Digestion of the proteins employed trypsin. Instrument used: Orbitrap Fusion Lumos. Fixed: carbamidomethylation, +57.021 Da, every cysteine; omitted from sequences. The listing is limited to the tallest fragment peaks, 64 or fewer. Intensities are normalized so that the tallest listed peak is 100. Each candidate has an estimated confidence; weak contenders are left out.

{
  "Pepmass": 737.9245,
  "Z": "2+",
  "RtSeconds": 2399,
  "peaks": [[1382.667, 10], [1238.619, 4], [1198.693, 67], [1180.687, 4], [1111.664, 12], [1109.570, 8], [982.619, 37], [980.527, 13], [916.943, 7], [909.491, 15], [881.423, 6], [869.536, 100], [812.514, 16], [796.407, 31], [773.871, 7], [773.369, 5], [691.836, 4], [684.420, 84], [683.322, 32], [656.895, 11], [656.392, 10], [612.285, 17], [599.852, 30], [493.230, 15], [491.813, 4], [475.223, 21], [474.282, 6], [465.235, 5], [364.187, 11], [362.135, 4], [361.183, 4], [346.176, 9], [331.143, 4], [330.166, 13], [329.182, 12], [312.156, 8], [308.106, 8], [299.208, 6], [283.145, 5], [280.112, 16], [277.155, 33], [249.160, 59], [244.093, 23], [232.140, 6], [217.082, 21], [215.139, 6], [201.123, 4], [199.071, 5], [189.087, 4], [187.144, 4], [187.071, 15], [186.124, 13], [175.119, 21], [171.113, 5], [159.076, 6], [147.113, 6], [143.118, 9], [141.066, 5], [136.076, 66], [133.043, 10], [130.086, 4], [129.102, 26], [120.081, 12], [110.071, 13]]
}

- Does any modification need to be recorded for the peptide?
  No modifications to list.

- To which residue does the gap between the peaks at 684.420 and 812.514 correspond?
  Taking the difference yields 128.094, in agreement with lysine (K), residue mass 128.095.

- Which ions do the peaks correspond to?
  y1 +R (175.119) | y3 +WI (474.282) | y5 +PI (684.420) | y6 +K (812.514) | y7 +G (869.536) | y8 +I (982.619) | y8²⁺ (491.813) | y9 +E (1111.664) | y10 +S (1198.693) | y10²⁺ (599.852) | y11²⁺ +L (656.392) | b2 +YL (277.155) | b3 +S (364.187) | b4 +E (493.230) | y10-H2O (1180.687) | b3-H2O (346.176) | b4-H2O (475.223) | a2 (249.160) | a4 (465.235) | int(IG-CO) (143.118) | int(IG) (171.113) | int(GK) (186.124) | int(SE-CO) (189.087) | int(SE-H2O) (199.071) | int(LS) (201.123) | int(SE) (217.082) | int(IGK) (299.208) | int(LSE-H2O) (312.156) | int(LSE) (330.166) | imm(Y) (136.076) | y11²⁺ 13C (656.895)

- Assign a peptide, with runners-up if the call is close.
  {"YLSEIGKPIWIR": 0.99}
Probable co-eluting peptide: GEGLCFYGSEEAIIAHNEGR [z=3] - b2 (187.071) | y2 (232.140) | b3 (244.093) | y3 (361.183) | y5 (612.285) | y6 (683.322) | y7 (796.407) | y8 (909.491) | y9 (980.527) | y10 (1109.570) | y11 (1238.619) | y13 (1382.667)